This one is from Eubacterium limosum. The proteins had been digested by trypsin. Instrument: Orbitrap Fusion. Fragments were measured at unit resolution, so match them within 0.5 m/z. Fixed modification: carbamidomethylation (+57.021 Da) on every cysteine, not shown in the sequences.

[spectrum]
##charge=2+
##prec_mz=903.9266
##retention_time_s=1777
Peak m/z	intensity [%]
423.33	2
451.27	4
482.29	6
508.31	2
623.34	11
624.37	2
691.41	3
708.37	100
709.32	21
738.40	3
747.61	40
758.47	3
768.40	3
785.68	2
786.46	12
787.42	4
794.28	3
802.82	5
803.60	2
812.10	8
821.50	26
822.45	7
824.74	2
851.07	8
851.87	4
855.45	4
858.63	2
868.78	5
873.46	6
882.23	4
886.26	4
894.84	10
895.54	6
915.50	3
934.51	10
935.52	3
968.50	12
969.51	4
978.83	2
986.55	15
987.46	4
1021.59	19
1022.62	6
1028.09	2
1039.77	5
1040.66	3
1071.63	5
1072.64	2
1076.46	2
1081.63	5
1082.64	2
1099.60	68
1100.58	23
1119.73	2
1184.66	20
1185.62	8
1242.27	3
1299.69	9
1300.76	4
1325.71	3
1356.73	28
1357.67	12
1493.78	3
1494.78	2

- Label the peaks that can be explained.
  482.29 y3 +CFR, 708.37 y5 +PE, 821.50 y6 +L, 934.51 y7 +L, 1021.59 y8 +S, 1184.66 y9 +Y, 1299.69 y10 +D, 1356.73 y11 +G, 1493.78 y12 +H, 747.61 y12++, 812.10 y13++ +E, 451.27 b4, 508.31 b5 +G, 623.34 b6 +D, 786.46 b7 +Y, 873.46 b8 +S, 986.55 b9 +L, 1099.60 b10 +L, 1325.71 b12 +PE, 691.41 y5-NH3, 768.40 b7-H2O, 855.45 b8-H2O, 968.50 b9-H2O, 1081.63 b10-H2O, 423.33 a4, 758.47 a7, 1071.63 a10, 894.84 p-H2O++, 624.37 b6 M+1, 709.32 y5 M+1, 787.42 b7 M+1, 822.45 y6 M+1, 935.52 y7 M+1, 969.51 b9-H2O M+1, 987.46 b9 M+1, 1022.62 y8 M+1, 1082.64 b10-H2O M+1, 1100.58 b10 M+1, 1185.62 y9 M+1, 1300.76 y10 M+1, 1357.67 y11 M+1, 1494.78 y12 M+1

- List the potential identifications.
  ALEHGDYSLLPECFR
Estimated confidence: 99%

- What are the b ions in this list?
  b4, b5, b6, b7, b8, b9, b10 and b12.

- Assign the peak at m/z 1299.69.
  The peak at m/z 1299.69 is assigned to y10, which represents the last 10 residues (DYSLLPECFR), charge 1+.

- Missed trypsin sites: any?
  Missed cleavages: none.